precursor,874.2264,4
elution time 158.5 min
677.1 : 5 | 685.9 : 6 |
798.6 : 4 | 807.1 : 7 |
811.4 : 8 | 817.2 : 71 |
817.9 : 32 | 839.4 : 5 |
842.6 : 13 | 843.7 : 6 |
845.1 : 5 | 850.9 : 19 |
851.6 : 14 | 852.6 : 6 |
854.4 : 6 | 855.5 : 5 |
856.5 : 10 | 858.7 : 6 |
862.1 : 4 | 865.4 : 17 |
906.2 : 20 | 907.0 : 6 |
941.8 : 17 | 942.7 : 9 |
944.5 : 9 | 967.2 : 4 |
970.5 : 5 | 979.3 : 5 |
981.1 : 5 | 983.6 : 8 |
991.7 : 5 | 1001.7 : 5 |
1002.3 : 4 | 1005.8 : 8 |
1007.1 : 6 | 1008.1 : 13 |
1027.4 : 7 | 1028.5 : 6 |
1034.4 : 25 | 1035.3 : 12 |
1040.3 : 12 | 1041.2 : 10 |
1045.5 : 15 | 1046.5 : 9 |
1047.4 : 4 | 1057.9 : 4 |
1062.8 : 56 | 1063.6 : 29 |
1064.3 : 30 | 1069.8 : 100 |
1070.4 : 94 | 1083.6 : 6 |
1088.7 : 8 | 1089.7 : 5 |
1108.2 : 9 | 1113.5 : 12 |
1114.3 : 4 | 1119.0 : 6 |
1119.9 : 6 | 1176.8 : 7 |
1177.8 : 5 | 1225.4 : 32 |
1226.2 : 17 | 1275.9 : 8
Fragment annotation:
817.2 y23+++
842.6 y7 or b16++
906.2 y16++
941.8 y17++
944.5 b8
1005.8 y18++
1034.4 y19++
1045.5 b9
1046.5 b9 isotope
1062.8 y20++
1069.8 y30+++
1113.5 y31+++
1176.8 y22++
1225.4 y23++
1275.9 y24++
Putative peptide: (cam)-VMSVDKVQTPDLGGQATTLEVIQAIIEDIKPK, 0.65
Observed mass: 3492.876 Da

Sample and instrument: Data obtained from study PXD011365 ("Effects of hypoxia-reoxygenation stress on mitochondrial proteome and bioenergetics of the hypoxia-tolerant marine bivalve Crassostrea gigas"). The sample comes from Magallana gigas. Conditions of this sample: material: gill mitochondria; extract: phosphoprotein-enriched mitochondrial proteins. Enzyme: trypsin. The spectra were recorded with CID fragmentation. Fragments were measured at unit resolution, so match them within 0.5 m/z.